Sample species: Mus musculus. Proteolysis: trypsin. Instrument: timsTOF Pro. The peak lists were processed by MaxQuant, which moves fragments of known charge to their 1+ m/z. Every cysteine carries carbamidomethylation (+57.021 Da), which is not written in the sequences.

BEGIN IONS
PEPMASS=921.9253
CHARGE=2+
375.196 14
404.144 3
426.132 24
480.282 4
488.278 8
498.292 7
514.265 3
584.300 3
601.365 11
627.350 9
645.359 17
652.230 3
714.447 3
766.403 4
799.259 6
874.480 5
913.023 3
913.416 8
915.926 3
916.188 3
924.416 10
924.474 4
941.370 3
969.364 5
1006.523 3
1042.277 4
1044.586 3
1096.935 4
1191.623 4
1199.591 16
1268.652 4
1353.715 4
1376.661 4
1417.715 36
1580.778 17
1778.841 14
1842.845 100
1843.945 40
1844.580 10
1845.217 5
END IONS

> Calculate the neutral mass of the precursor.
With 1.00728 as the proton mass, (m/z − 1.00728) × 2 = 1841.836 Da.

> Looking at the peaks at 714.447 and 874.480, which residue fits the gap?
Taking the difference yields 160.033, in agreement with cysteine (C) with carbamidomethylation, residue mass 160.031.

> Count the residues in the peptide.
The peptide is 15 residues long.

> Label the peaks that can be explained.
parent at 1842.845, y12 at 1417.715, b3 at 426.132, y13 at 1580.778, y3 at 375.196, y5 at 601.365, parent-NH3++ at 913.416, y4 at 488.278, b6 at 799.259, b8 at 969.364, y7 at 874.480, y10 at 1191.623, y12-CH4SO at 1353.715, a8 at 941.370, y9 at 1044.586, y6 at 714.447, b5 at 652.230

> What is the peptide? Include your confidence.
M[Oxidation]DYPEM[Oxidation]GICIIINNK
Confidence in the match: very strong, 99%
Alternatives: n/a